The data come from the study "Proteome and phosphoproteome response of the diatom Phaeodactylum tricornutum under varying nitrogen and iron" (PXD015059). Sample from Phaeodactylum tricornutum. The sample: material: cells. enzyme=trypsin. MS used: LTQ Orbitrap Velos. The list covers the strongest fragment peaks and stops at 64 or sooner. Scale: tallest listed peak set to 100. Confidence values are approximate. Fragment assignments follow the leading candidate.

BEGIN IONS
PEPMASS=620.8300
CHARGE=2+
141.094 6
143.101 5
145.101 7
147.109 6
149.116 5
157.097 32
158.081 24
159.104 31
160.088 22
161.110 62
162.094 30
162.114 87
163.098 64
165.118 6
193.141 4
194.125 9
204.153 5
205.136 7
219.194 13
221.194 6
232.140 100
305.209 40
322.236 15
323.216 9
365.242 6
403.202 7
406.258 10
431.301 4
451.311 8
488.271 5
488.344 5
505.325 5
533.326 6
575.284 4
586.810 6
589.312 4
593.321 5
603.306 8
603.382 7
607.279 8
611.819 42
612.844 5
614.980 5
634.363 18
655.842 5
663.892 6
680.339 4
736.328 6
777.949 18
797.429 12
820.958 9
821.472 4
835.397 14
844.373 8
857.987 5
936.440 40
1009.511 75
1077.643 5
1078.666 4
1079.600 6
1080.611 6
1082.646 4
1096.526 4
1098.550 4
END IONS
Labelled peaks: y2+ at 232.140; y5+ at 607.279; y6+ at 736.328; y7+ at 835.397; b1+ at 406.258; b2+ at 505.325; b3+ at 634.363; b4+ at 797.429; b6+ at 1009.511; parent-H2O++ at 611.819; cleaved tag at 305.209
Plausible peptides: {"[iTRAQ8plex]-TVEYPN[Deamidated]GR": "98%"}
Modified residues: an iTRAQ 8-plex tag on the N-terminus and deamidation on N6; Chemical formula: C47[13C]7H85N14[15N]O18; Calculated monoisotopic mass: 1239.6402 Da; Error: +4.2 ppm; Explained intensity: 33%; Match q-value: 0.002; Protein: Biotin carboxylase (ACC2, B7GEB5); Residues: 1598-1605; Taxon: Phaeodactylum tricornutum; Stretches of unproven order: P5-N6, G7-R8